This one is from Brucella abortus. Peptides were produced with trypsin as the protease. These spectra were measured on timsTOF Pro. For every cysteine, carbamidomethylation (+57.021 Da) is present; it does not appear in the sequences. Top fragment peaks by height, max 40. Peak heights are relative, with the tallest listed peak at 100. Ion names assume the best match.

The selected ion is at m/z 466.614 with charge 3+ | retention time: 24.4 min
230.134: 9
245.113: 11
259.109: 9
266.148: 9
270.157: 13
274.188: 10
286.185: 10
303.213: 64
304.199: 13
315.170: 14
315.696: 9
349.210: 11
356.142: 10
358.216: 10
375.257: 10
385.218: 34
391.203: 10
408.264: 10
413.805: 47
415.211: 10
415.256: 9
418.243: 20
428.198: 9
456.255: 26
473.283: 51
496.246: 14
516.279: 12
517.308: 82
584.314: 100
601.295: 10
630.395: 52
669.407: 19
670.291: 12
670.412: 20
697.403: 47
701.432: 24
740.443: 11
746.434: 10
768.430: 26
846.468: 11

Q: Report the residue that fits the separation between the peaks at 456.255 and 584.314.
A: Measured gap 128.059 versus residue mass 128.059: a match to glutamine (Q).

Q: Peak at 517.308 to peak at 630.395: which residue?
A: That is a gap of 113.087, so it matches leucine or isoleucine (L/I) (residue mass 113.084).

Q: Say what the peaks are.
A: 286.185 -> y_2-NH3; 303.213 -> y_2; 315.696 -> y_5 2+; 349.210 -> b_6 2+; 385.218 -> b_3; 418.243 -> y_3; 456.255 -> b_4; 517.308 -> y_4; 584.314 -> b_5; 630.395 -> y_5; 669.407 -> a_6; 697.403 -> b_6; 701.432 -> y_6; 740.443 -> a_7; 768.430 -> b_7

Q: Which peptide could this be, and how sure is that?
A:
1) RIDAQLAIVDKR (confidence 0.99)

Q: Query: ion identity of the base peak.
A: It is b_5 at m/z 584.314: the first 5 residues (RIDAQ), charge 1+.